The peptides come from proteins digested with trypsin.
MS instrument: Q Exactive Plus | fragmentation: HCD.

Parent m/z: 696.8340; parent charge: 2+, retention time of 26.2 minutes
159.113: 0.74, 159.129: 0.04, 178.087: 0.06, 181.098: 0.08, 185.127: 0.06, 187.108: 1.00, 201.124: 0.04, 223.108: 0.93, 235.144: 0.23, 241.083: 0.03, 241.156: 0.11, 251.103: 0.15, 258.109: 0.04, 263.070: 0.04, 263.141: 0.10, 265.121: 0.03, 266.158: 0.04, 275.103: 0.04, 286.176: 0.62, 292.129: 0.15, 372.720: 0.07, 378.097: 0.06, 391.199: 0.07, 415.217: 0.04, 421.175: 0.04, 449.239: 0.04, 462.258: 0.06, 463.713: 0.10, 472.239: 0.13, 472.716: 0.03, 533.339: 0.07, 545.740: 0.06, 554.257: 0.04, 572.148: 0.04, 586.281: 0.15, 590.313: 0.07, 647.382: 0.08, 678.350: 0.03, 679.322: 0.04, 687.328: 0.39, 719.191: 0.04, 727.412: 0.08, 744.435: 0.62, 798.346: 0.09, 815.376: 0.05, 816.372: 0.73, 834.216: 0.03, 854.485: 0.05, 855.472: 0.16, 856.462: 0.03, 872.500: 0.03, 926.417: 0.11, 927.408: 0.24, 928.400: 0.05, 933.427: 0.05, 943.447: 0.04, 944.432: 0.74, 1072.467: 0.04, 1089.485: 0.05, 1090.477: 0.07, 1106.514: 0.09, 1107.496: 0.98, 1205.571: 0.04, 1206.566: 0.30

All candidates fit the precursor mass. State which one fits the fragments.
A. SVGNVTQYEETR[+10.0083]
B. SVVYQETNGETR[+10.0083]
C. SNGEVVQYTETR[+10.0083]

SVVYQETNGETR[+10.0083], listed as B. Per candidate, the matched b and y ions number 6 for A, 13 for B and 6 for C.

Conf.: 99%
Ions assigned: 159.11 a2, 185.13 y1, 187.11 b2, 235.14 internal VY-CO, 258.11 internal QE, 263.14 internal VY, 286.18 b3, 292.13 internal YQ, 391.20 internal VYQ, 415.22 y3, 421.18 internal YQE, 449.24 b4, 463.71 y8-H2O++, 472.24 y4, 472.72 y8++, 545.74 y9-NH3++, 586.28 y5, 687.33 y6, 816.37 y7, 926.42 y8-H2O, 927.41 y8-NH3, 944.43 y8, 1089.49 b10-H2O, 1090.48 b10-NH3, 1107.50 b10, 1206.57 y10